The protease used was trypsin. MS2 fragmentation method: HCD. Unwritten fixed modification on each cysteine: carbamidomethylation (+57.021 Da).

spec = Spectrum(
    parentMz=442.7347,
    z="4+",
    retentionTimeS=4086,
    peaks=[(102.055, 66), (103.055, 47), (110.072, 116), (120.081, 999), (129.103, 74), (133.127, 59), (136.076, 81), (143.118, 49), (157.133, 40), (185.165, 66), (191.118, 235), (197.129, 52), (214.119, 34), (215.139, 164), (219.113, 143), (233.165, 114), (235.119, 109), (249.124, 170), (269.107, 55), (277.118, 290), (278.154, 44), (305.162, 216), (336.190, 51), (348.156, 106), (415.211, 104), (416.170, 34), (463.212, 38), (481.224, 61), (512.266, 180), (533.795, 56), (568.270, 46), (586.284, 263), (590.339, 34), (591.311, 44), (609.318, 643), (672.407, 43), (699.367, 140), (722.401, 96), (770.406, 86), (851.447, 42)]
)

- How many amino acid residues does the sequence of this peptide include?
  16 residues in total.

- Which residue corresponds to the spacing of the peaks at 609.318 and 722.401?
  Observed difference: 113.083. Matching residue: leucine or isoleucine (L/I). Residue mass: 113.084.

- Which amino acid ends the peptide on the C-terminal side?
  Lysine, i.e. K.

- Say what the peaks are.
  - y2 +MK, 278.154
- y3 +H, 415.211
- y4 +P, 512.266
- y5 +P, 609.318
- y5^2+, 305.162
- y6 +I, 722.401
- y7 +E, 851.447
- b6, 586.284
- b7 +L, 699.367
- b8 +A, 770.406
- y1-H2O, 129.103
- b6-H2O, 568.270
- int AF-CO, 191.118
- int AF, 219.113
- int PH, 235.119
- int FE-CO, 249.124
- int HM, 269.107
- int FE, 277.118
- int AFE, 348.156
- int PPHM, 463.212
- imm(E), 102.055
- imm(H), 110.072
- imm(F), 120.081

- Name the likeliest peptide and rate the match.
  #1 N[+0.9840]GKDLGLAFEIPPHMK (0.99)

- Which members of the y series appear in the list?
  y2, y3, y4, y5, y6 and y7.

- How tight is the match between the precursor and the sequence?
  We calculate m/z 442.7329, so the error is +4.0 ppm.

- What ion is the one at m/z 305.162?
  m/z 305.162 is identified as y5^2+, representing the last 5 residues (PPHMK), charge 2+.